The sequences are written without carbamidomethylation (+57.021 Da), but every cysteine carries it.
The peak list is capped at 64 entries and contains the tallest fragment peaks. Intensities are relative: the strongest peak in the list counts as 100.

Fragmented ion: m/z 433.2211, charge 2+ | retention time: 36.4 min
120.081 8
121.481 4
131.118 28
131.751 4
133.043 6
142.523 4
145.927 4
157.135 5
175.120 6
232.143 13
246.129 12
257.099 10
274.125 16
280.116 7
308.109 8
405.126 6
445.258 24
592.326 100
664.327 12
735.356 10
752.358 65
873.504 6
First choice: LCFNVGR (confidence 99%)
Elemental formula: C37H60N12O10S; Calculated mass: 864.4276 Da; Precursor error: +0.0 ppm; Intensity explained: 74%; Bond coverage: 5 of 6; Organism: Homo sapiens; Residues the ladder does not order: N4-V5
Matched peaks: {"120.081": "Imm-F", "133.043": "Imm-C(cam)", "175.120": "y1", "232.143": "y2", "246.129": "a2", "274.125": "b2", "280.116": "CF-CO internal", "308.109": "CF internal", "445.258": "y4", "592.326": "y5", "752.358": "y6"}

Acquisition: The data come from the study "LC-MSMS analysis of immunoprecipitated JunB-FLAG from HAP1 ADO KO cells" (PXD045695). The sample was prepared from Homo sapiens. Conditions of this sample: strain: HAP1; material: cells; genotype: ADO knockout, transfected with JUNB-FLAG plasmid; health: chronic myelogenous leukemia derived cell line; treatment: non-targeting control siRNA; dose: 25 nM siRNA; medium: IMDM; extract: JUNB-FLAG immunoprecipitation (Flag-Trap), Arg-C digest. Spectra from Orbitrap Eclipse, fragmentation method HCD.